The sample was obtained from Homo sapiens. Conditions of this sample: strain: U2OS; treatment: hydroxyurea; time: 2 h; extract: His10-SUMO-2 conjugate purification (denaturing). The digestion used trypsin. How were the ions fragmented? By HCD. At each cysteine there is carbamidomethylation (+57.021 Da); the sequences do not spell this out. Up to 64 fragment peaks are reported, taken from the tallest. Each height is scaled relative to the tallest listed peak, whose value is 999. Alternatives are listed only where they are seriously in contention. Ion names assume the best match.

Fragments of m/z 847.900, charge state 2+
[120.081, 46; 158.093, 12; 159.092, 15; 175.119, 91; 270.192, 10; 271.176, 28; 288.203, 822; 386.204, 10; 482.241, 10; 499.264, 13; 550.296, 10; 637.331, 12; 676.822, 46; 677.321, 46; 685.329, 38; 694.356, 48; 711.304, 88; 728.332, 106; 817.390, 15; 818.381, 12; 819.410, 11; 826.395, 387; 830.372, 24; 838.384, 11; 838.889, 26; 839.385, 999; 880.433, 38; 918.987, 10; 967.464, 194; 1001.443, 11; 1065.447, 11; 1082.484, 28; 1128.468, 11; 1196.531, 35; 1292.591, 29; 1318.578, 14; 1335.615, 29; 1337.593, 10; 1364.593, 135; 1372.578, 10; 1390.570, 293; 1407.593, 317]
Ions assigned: F immonium = 120.081, y1-NH3 = 158.093, W immonium = 159.092, y1 = 175.119, y2-H2O = 270.192, y2-NH3 = 271.176, y2 = 288.203, y3-NH3 = 386.204, b4-NH3 = 482.241, b4 = 499.264, y4 = 550.296, y5 = 637.331, y11++ = 676.822, y6-NH3 = 677.321, y6 = 694.356, b6-NH3 = 711.304, b6 = 728.332, precursor-H2O++ = 838.889, precursor-NH3++ = 839.385, y7 = 880.433, y8 = 967.464, b8 = 1001.443, y9 = 1082.484, b10-NH3 = 1128.468, y10 = 1196.531, y11-NH3 = 1335.615, b12-NH3 = 1390.570, b12 = 1407.593
Possible sequences:
#1 (+43.01)-GLERNDSWGSFDLR: confident, 99%
Modifications: carbamylation on the N-terminus
Molecular formula: C72H107N23O25
Explained intensity: 83%
Neutral mass: 1693.785 Da
Order not fixed by the main ion series: G1-E3, F11-D12